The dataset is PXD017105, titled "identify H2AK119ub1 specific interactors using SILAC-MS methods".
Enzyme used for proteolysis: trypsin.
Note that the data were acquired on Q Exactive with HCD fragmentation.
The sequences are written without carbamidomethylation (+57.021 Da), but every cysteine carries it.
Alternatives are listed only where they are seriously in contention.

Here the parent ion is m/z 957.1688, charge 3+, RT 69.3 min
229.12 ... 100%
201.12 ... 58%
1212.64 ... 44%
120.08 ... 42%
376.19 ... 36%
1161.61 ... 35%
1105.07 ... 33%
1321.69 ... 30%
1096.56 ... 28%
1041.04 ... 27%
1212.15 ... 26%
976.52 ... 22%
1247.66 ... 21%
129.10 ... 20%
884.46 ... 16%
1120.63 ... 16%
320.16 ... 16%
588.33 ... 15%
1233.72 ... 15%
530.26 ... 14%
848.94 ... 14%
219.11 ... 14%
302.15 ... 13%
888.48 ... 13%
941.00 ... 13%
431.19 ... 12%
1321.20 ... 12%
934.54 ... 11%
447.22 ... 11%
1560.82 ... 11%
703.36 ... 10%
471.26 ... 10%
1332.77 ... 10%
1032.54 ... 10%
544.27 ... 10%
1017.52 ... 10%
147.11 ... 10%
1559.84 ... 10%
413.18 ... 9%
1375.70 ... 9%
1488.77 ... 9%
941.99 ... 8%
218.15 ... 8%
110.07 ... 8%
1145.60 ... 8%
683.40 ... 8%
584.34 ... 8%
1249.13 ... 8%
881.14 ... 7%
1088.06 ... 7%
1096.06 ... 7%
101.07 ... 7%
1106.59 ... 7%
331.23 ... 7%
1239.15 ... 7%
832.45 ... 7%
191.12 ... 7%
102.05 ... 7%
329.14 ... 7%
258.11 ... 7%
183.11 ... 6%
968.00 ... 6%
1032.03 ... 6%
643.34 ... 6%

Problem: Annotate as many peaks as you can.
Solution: [(229.12, "b2"), (201.12, "a2"), (120.08, "imm. F"), (376.19, "b3"), (1161.61, "y21++"), (1105.07, "y20++"), (1096.56, "y20-NH3++"), (1041.04, "y19++"), (1212.15, "y22++"), (976.52, "y18++"), (1247.66, "y23++"), (129.10, "y1-H2O"), (884.46, "y16++"), (320.16, "int FAT"), (588.33, "y5"), (530.26, "b5-H2O"), (848.94, "y15++"), (219.11, "int FA"), (302.15, "int FAT-H2O"), (888.48, "y8"), (941.00, "y17++"), (1321.20, "y24++"), (447.22, "b4"), (703.36, "y6"), (1032.54, "y19-NH3++"), (1017.52, "y9"), (147.11, "y1"), (1375.70, "y12"), (1488.77, "y13"), (218.15, "y2"), (110.07, "imm. H"), (1145.60, "y10"), (1096.06, "y20-H2O++"), (101.07, "imm. Q"), (331.23, "y3"), (1239.15, "y23-NH3++"), (191.12, "int FA-CO"), (102.05, "imm. E"), (329.14, "int QEA"), (258.11, "int QE"), (968.00, "y18-NH3++"), (1032.03, "y19-H2O++"), (643.34, "b6-H2O")]

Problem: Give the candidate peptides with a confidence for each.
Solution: VEFATLQEALAHALTEKEGKDQELAK (0.99)

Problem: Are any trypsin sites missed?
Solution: 2 in total, after K17 and K20.

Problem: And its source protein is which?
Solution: Nuclear mitotic apparatus protein 1 (NUMA1, Q14980), residues 1043 to 1068.

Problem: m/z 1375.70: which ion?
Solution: That's y12 at m/z 1375.70, in other words the last 12 residues (TEKEGKDQELAK), charge 1+.

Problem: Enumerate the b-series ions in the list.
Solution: b2, b3 and b4.